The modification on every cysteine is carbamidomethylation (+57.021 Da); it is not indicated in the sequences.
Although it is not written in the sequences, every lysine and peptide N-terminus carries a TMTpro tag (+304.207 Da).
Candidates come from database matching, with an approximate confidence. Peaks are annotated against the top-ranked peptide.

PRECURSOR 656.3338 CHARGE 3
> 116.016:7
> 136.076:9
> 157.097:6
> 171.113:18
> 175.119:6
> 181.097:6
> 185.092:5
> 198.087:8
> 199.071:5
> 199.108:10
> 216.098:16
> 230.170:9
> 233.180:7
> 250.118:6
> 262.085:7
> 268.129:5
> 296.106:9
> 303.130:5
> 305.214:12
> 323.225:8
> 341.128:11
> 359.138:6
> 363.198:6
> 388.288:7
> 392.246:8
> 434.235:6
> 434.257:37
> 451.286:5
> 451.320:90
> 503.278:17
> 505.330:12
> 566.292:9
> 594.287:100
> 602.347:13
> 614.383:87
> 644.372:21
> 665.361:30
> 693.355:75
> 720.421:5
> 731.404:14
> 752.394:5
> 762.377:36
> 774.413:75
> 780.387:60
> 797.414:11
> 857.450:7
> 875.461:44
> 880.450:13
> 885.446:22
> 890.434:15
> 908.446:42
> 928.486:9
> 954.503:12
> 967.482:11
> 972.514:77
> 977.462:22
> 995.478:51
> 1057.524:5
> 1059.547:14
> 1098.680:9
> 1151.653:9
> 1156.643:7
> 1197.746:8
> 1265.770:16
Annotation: 136.076 [immonium Y]; 157.097 [SP-CO internal]; 171.113 [PT-CO internal]; 181.097 [PT-H2O internal]; 185.092 [SP internal]; 198.087 [SQ-H2O internal]; 199.108 [PT internal]; 216.098 [SQ internal]; 262.085 [TC internal]; 303.130 [SQS internal]; 305.214 [intact tag]; 341.128 [PTC-H2O internal]; 359.138 [PTC internal]; 434.257 [b1]; 451.320 [y1]; 566.292 [a2]; 594.287 [b2]; 614.383 [y2]; 665.361 [a3]; 693.355 [b3]; 752.394 [a4]; 762.377 [b4-H2O]; 774.413 [y3]; 780.387 [b4]; 857.450 [y4-H2O]; 875.461 [y4]; 880.450 [a5]; 890.434 [b5-H2O]; 908.446 [b5]; 954.503 [y5-H2O]; 967.482 [a6]; 972.514 [y5]; 977.462 [b6-H2O]; 995.478 [b6]; 1059.547 [y6]
Candidates:
- ECVSQSPTCYK (confidence 99%)
Chemical formula: C71[13C]14H137N17[15N]4O27S2 | Calculated monoisotopic mass: 1965.9785 Da | Precursor error: +0.5 ppm | Intensity explained: 79% | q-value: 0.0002 | Neutral mass: 1965.980 Da

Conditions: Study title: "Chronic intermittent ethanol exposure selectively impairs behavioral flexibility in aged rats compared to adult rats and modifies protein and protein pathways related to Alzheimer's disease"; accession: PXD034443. Source organism: Rattus norvegicus. Conditions of this sample: material: hippocampus; time: aged (70 weeks old at start); tmt mix: ethanol gavage and water gavage rats; fraction: 23. Proteins were proteolysed with trypsin. Source instrument: Q Exactive HF.